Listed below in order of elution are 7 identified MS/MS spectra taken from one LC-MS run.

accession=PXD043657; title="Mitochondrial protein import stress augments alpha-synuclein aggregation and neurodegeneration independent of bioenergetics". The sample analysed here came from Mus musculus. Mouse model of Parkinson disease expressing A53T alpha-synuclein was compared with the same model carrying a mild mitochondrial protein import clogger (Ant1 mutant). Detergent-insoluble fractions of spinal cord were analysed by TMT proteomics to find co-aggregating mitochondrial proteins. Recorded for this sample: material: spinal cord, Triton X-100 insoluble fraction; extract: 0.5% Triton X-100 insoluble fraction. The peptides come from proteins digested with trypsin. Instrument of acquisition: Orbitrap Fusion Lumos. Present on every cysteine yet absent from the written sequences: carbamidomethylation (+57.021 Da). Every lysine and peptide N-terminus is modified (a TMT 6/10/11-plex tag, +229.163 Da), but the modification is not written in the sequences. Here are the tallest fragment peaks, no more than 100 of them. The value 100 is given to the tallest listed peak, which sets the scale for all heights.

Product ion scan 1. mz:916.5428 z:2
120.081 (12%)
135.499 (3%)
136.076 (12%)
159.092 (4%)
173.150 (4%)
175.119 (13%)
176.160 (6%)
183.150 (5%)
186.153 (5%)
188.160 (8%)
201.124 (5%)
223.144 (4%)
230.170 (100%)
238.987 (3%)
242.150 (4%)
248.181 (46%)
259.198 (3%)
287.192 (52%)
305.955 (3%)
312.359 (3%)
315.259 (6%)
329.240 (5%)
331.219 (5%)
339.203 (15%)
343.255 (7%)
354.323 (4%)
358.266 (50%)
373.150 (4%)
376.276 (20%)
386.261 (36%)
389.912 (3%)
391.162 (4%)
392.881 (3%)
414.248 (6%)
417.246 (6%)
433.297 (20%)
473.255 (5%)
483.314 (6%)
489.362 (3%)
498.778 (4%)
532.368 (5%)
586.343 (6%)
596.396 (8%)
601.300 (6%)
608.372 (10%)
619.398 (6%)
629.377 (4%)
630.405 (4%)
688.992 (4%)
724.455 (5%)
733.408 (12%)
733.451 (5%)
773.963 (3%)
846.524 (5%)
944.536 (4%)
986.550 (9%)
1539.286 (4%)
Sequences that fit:
#1 GVPLQFDINSVGK: 0.99
Theoretical neutral mass: 1831.0609 Da
Mass error: +5.5 ppm
Intensity explained: 61%
Stretches of unproven order: F6-D7, I8-N9
Interpreted peaks: 120.081 F immonium, 230.170 cleaved tag, 242.150 internal LQ, 259.198 a1, 287.192 b1, 339.203 internal PLQ, 358.266 a2, 376.276 y1, 386.261 b2, 391.162 internal QFD, 433.297 y2, 483.314 b3, 532.368 y3, 596.396 b4, 601.300 internal PLQFD, 619.398 y4, 724.455 b5, 846.524 y6, 986.550 b7

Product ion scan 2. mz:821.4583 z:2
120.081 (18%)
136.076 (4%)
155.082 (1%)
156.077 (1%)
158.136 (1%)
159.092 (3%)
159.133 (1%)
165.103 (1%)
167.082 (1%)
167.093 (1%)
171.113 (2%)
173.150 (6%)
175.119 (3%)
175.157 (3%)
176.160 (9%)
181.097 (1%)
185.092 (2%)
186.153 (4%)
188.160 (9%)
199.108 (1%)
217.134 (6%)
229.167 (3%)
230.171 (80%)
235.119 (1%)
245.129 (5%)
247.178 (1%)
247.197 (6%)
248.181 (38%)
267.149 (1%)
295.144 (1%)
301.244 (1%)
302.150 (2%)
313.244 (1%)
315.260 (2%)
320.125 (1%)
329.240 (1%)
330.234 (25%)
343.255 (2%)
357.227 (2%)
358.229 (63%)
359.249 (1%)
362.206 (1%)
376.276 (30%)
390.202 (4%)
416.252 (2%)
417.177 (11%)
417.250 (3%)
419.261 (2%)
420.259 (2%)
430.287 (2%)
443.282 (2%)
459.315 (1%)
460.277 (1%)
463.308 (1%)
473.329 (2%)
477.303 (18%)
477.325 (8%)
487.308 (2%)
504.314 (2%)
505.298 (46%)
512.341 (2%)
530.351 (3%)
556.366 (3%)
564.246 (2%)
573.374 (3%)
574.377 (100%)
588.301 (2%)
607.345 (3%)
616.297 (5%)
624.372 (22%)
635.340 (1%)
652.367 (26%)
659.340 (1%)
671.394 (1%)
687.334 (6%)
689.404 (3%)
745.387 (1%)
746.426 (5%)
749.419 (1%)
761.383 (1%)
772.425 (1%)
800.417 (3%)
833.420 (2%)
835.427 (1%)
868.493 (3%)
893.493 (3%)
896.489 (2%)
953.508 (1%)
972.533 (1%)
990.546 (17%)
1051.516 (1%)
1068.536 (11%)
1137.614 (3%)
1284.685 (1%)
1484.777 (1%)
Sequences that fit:
#1 QFFPFGDPTK: 0.99
Theoretical neutral mass: 1640.8968 Da
Mass error: +3.2 ppm
Intensity explained: 75%
Stretches of unproven order: none
Interpreted peaks: 120.081 F immonium, 171.113 internal PT-CO, 181.097 internal PT-H2O, 199.108 internal PT, 217.134 internal FP-CO, 230.171 cleaved tag, 245.129 internal FP, 267.149 internal FF-CO, 295.144 internal FF, 302.150 internal PFG, 320.125 internal FGD, 330.234 a1, 358.229 b1, 359.249 y1-NH3, 376.276 y1, 417.177 internal PFGD, 459.315 y2-H2O, 477.303 a2, 477.325 y2, 505.298 b2, 556.366 y3-H2O, 574.377 y3, 624.372 a3, 635.340 b3-NH3, 652.367 b3, 671.394 y4-H2O, 689.404 y4, 746.426 y5, 749.419 b4, 868.493 a5, 893.493 y6, 896.489 b5, 953.508 b6, 972.533 y7-H2O, 990.546 y7, 1051.516 b7-NH3, 1068.536 b7, 1137.614 y8, 1284.685 y9

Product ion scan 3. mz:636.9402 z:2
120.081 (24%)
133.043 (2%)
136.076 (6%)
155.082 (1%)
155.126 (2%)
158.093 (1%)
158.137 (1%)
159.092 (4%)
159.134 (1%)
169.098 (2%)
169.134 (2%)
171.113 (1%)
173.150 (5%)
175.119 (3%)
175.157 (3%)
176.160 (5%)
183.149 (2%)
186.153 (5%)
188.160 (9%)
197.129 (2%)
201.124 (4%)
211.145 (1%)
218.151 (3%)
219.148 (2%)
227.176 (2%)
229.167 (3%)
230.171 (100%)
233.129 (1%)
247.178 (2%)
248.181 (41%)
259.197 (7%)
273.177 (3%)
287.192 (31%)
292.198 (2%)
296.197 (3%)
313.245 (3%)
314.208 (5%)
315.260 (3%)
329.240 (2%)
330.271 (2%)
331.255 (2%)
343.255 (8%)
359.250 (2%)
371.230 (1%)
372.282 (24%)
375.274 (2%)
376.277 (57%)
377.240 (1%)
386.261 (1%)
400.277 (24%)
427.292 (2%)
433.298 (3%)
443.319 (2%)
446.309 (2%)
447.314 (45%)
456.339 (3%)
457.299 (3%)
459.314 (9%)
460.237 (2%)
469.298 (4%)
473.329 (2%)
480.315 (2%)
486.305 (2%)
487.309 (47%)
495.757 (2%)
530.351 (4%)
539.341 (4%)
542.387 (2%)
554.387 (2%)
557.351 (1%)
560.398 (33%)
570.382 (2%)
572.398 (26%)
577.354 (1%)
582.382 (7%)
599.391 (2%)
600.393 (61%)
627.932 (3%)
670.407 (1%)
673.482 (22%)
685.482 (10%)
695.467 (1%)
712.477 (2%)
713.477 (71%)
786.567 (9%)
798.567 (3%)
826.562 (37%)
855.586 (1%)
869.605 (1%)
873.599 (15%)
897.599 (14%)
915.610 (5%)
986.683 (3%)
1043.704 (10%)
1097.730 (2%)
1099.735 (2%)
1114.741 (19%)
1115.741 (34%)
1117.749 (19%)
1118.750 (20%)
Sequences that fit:
#1 GLSLLLAK: 0.99
Theoretical neutral mass: 1271.8583 Da
Mass error: +6.0 ppm
Intensity explained: 68%
Stretches of unproven order: none
Interpreted peaks: 201.124 internal LS, 227.176 internal LL, 230.171 cleaved tag, 259.197 a1, 287.192 b1, 296.197 internal LSL-H2O, 314.208 internal LSL, 359.250 y1-NH3, 372.282 a2, 376.277 y1, 400.277 b2, 427.292 internal LSLL, 447.314 y2, 459.314 a3, 469.298 b3-H2O, 487.309 b3, 542.387 y3-H2O, 560.398 y3, 572.398 a4, 582.382 b4-H2O, 600.393 b4, 627.932 p-H2O(2+), 673.482 y4, 685.482 a5, 695.467 b5-H2O, 713.477 b5, 786.567 y5, 798.567 a6, 826.562 b6, 855.586 y6-H2O, 869.605 a7, 873.599 y6, 897.599 b7, 986.683 y7

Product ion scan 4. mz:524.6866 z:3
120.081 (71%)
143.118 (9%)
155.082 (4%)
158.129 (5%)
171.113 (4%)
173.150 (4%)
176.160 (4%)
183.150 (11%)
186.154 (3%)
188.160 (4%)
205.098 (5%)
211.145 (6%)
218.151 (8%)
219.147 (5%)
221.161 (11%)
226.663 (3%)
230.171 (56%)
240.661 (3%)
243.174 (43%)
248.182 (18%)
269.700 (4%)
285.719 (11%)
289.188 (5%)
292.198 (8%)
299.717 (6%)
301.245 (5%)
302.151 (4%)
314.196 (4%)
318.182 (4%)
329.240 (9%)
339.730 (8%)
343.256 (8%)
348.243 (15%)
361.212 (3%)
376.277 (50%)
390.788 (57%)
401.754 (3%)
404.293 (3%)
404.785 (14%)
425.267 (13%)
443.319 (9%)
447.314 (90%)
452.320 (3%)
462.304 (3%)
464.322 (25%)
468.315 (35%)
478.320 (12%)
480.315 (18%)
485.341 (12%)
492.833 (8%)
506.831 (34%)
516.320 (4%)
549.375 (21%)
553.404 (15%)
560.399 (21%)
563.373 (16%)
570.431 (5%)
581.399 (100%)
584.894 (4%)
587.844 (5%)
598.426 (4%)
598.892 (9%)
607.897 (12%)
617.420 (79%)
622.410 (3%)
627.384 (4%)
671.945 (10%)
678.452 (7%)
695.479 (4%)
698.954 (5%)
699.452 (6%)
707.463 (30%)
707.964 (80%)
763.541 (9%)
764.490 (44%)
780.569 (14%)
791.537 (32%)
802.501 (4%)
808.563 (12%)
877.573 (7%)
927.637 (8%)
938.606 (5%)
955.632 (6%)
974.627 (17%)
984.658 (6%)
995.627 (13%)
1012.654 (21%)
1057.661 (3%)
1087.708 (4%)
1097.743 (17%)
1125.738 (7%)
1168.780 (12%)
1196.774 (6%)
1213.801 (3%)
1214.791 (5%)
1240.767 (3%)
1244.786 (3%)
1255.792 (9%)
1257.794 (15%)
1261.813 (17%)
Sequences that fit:
#1 VRLPLFGLAK: 0.99
Theoretical neutral mass: 1571.0329 Da
Mass error: +3.2 ppm
Intensity explained: 65%
Stretches of unproven order: none
Interpreted peaks: 120.081 F immonium, 143.118 internal GL-CO, 171.113 internal GL, 183.150 internal LP-CO, 205.098 internal FG, 211.145 internal LP, 230.171 cleaved tag, 243.174 b2(2+), 299.717 b3(2+), 301.245 a1, 318.182 internal LFG, 329.240 b1, 339.730 b4-NH3(2+), 348.243 b4(2+), 376.277 y1, 404.785 b5(2+), 447.314 y2, 468.315 b2-NH3, 478.320 b6(2+), 485.341 b2, 506.831 b7(2+), 560.399 y3, 563.373 b8(2+), 570.431 a3, 581.399 b3-NH3, 598.426 b3, 598.892 b9(2+), 617.420 y4, 622.410 y9(2+), 678.452 b4-NH3, 695.479 b4, 764.490 y5, 780.569 a5, 791.537 b5-NH3, 808.563 b5, 877.573 y6, 927.637 a6, 938.606 b6-NH3, 955.632 b6, 974.627 y7, 984.658 a7, 995.627 b7-NH3, 1012.654 b7, 1087.708 y8, 1097.743 a8, 1125.738 b8, 1168.780 a9, 1196.774 b9

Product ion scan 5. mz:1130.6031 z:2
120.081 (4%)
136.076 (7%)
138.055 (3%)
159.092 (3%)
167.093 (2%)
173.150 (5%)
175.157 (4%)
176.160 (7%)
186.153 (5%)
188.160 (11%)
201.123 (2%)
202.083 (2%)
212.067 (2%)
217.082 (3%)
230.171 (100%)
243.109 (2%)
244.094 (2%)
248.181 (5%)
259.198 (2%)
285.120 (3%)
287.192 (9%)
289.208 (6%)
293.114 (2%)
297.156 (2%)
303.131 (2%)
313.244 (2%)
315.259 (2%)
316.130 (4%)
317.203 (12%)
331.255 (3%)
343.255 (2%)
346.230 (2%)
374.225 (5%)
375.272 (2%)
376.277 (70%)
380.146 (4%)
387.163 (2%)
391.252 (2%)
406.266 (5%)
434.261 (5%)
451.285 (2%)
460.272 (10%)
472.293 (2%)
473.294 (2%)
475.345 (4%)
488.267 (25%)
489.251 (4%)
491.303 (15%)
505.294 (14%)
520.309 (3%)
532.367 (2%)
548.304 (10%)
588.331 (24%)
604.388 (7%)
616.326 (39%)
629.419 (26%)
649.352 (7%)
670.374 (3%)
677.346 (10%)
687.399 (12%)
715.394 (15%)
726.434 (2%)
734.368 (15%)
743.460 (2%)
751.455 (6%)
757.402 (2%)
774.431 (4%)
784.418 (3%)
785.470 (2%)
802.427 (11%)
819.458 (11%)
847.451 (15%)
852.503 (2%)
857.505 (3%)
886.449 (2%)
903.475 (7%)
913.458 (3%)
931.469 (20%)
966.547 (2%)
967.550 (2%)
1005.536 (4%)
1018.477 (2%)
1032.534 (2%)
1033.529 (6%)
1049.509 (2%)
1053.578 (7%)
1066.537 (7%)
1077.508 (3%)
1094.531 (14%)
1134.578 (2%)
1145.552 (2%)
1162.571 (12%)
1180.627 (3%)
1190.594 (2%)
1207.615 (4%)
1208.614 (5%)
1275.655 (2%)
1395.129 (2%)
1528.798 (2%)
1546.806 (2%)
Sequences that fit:
#1 SGNQVSEYISNTFLDK: 0.99
Theoretical neutral mass: 2259.1789 Da
Mass error: +5.6 ppm
Intensity explained: 63%
Stretches of unproven order: none
Interpreted peaks: 120.081 F immonium, 136.076 Y immonium, 230.171 cleaved tag, 285.120 internal SNT-H2O, 289.208 a1, 303.131 internal SNT, 317.203 b1, 346.230 a2, 374.225 b2, 376.277 y1, 380.146 internal SEY, 460.272 a3, 473.294 y2-H2O, 488.267 b3, 491.303 y2, 588.331 a4, 604.388 y3, 616.326 b4, 687.399 a5, 715.394 b5, 751.455 y4, 774.431 a6, 784.418 b6-H2O, 802.427 b6, 852.503 y5, 903.475 a7, 913.458 b7-H2O, 931.469 b7, 966.547 y6, 967.550 y6 13C, 1053.578 y7, 1066.537 a8, 1077.508 b8-NH3, 1094.531 b8, 1190.594 b9-NH3, 1207.615 b9, 1208.614 b9 13C
Probable second peptide in the scan: GFNEGLWEIENNPGVK, 2+, precursor 1131.11. Ions: 434.261 b2, 475.345 y2, 532.367 y3, 548.304 b3, 629.419 y4, 677.346 b4, 734.368 b5, 743.460 y5, 847.451 b6, 857.505 y6, 1033.529 b7, 1162.571 b8, 1275.655 b9

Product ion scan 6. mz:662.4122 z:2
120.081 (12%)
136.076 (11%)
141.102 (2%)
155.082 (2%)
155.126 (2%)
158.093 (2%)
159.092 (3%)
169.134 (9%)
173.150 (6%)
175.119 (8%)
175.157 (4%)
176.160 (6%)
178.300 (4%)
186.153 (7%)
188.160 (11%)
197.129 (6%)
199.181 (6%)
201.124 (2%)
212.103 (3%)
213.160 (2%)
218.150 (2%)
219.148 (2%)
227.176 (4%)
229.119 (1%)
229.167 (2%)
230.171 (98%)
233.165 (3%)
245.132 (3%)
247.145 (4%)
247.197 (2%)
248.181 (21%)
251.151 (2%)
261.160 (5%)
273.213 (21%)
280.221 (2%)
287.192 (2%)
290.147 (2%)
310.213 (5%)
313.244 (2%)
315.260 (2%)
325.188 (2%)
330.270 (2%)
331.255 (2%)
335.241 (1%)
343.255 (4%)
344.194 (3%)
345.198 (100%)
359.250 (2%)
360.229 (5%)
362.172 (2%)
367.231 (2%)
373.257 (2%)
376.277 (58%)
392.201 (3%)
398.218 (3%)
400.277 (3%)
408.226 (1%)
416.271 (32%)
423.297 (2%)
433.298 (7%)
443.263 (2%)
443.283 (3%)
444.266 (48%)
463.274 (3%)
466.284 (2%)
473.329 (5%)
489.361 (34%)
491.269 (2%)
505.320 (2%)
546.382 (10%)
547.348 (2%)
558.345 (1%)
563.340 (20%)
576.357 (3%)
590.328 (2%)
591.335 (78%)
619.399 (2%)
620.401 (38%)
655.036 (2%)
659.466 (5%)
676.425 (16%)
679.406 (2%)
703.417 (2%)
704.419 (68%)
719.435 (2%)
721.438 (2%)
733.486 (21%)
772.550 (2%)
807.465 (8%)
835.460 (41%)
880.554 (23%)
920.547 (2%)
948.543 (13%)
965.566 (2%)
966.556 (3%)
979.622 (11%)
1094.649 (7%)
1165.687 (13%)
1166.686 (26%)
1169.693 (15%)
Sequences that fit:
#1 DVFLMLK: 0.99
Theoretical neutral mass: 1322.8038 Da
Mass error: +4.6 ppm
Intensity explained: 70%
Stretches of unproven order: none
Interpreted peaks: 120.081 F immonium, 219.148 internal VF-CO, 230.171 cleaved tag, 233.165 internal FL-CO, 245.132 internal LM, 247.145 internal VF, 261.160 internal FL, 345.198 b1, 359.250 y1-NH3, 360.229 internal VFL, 376.277 y1, 392.201 internal FLM, 416.271 a2, 444.266 b2, 489.361 y2, 491.269 internal VFLM, 563.340 a3, 591.335 b3, 620.401 y3, 676.425 a4, 704.419 b4, 733.486 y4, 807.465 a5, 835.460 b5, 880.554 y5, 920.547 a6, 948.543 b6, 979.622 y6

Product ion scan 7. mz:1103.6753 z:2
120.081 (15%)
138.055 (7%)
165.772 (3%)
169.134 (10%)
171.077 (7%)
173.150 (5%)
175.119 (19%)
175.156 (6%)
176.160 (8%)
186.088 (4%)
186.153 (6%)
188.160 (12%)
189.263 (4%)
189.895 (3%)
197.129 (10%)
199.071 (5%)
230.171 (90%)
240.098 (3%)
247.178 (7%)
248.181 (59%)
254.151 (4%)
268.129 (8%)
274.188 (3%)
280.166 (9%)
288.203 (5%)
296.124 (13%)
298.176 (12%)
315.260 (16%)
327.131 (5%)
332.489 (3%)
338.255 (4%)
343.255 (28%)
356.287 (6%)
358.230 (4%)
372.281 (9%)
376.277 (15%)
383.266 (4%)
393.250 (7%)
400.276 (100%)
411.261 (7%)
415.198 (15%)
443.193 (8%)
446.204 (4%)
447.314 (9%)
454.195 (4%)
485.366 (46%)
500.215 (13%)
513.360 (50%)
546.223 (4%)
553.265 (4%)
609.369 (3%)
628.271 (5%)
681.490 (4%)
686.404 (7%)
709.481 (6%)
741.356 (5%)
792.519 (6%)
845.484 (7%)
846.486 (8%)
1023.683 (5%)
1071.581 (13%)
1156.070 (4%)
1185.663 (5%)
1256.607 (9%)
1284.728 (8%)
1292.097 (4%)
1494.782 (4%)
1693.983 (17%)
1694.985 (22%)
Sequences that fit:
#1 LGIPVTIVLPEGTSVQVVR: 0.90
Theoretical neutral mass: 2205.3299 Da
Mass error: +2.8 ppm
Intensity explained: 56%
Stretches of unproven order: P4-V5, T6-L9, P10-E11, G12-V17
Interpreted peaks: 175.119 y1, 230.171 cleaved tag, 274.188 y2, 280.166 internal PVT-H2O, 298.176 internal PVT, 315.260 a1, 343.255 b1, 372.281 a2, 400.276 b2, 411.261 internal IPVT, 485.366 a3, 513.360 b3, 681.490 a5, 709.481 b5, 792.519 b6-H2O, 845.484 y8, 846.486 y8 13C, 1071.581 y10, 1693.983 y16, 1694.985 y16 13C